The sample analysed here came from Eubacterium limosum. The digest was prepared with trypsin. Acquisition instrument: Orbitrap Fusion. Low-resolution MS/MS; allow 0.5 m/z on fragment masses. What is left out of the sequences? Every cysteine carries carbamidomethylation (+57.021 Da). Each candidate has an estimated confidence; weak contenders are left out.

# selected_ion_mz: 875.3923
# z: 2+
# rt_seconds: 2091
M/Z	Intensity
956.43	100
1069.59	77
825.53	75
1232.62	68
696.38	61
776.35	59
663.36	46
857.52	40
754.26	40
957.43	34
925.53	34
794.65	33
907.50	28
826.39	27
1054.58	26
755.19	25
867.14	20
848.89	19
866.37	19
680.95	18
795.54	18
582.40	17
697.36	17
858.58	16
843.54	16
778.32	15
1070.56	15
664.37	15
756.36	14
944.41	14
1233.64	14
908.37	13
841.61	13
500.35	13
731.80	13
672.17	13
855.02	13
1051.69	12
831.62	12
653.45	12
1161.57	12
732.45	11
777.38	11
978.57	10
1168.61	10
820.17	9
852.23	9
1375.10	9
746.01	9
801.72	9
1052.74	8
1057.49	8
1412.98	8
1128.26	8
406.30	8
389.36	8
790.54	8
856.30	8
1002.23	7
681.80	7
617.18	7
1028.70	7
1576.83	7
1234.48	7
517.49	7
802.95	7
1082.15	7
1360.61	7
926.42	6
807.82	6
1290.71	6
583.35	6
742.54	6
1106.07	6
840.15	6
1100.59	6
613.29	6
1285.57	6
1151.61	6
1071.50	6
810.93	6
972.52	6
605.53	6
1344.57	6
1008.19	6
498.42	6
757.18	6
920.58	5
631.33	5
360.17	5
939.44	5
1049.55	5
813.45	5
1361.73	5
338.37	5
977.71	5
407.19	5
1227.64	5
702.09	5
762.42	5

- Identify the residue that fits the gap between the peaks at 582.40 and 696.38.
  The two peaks differ by 113.98; this matches asparagine (N), residue mass 114.04.

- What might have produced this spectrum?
  ELFQYLMENDEYR (0.99)

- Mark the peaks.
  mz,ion
338.37,y2
582.40,y4
696.38,y5
825.53,y6
956.43,y7
1069.59,y8
1232.62,y9
1360.61,y10
680.95,y10++
754.26,y11++
810.93,y12++
794.65,b6
925.53,b7
1054.58,b8
1168.61,b9
939.44,y7-NH3
500.35,b4-H2O
663.36,b5-H2O
907.50,b7-H2O
1151.61,b9-NH3
653.45,a5
866.37,precursor-H2O++
583.35,y4 M+1
697.36,y5 M+1
795.54,b6 M+1
826.39,y6 M+1
908.37,b7-H2O M+1
926.42,b7 M+1
957.43,y7 M+1
1070.56,y8 M+1
1233.64,y9 M+1
1361.73,y10 M+1

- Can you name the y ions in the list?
  y2, y4, y5, y6, y7, y8, y9, y10, y11 and y12.

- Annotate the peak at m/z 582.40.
  m/z 582.40 represents y4, namely the last 4 residues (DEYR), charge 1+.

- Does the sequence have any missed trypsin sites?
  Missed sites: 0.

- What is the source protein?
  Cyclic-di-AMP phosphodiesterase (PTZ04_18935, A0ABT5UTN5), residues 387 to 399; the same sequence is also encoded elsewhere (other genes: 2).